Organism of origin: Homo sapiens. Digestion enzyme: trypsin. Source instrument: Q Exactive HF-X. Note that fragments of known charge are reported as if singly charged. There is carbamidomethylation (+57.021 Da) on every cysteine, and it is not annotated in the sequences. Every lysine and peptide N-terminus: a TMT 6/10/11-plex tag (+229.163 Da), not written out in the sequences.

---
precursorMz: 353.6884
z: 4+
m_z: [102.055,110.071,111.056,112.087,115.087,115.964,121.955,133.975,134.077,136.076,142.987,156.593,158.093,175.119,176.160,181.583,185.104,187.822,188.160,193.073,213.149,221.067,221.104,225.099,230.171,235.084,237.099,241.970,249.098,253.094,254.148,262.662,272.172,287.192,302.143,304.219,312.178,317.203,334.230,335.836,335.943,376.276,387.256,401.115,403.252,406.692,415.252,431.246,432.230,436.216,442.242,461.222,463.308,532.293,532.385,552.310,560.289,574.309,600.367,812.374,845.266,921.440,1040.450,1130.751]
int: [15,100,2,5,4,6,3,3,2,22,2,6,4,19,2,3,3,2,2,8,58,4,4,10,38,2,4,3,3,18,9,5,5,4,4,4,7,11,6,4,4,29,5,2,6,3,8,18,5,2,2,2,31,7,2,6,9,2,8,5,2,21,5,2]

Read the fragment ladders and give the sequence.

Given a precursor m/z of 353.6884 and a charge of 4+, the neutral mass equals 1410.724 Da.

Stepping through the y ions from the C-terminus, beginning from water plus a proton (19.018):
y1 376.276: +357.258 = K(+229.16)
y2 463.308: +87.032 = S
y3 600.367: +137.059 = H
Gap from the last y ion to MH+: 811.36 = an unresolved gap

b ions in order from the N-terminus, measured from a proton (1.007):
b1 317.203: +316.196 = S with the terminal +229.16
b2 431.246: +114.043 = N
b3 560.289: +129.043 = E
b5 812.374: +252.085 = a gap that could be D + H
From the last b ion to the whole peptide (MH+ - H2O): 581.35 = an unresolved gap

Result: SNE<252.085>HSK, incomplete where a mass is shown.

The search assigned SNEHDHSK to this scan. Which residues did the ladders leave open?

252.085 Da is HD, whose residues add up to 252.086.
The whole peptide comes to 1410.726 Da, against 1410.724 measured.

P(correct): 0.99
Peaks accounted for: 110.071 (imm H) | 230.171 (whole tag) | 463.308 (y2) | 376.276 (y1) | 431.246 (b2) | 102.055 (imm E) | 317.203 (b1) | 560.289 (b3) | 600.367 (y3) | 532.293 (a3) | 403.252 (a2) | 812.374 (b5) | 406.692 (b5++)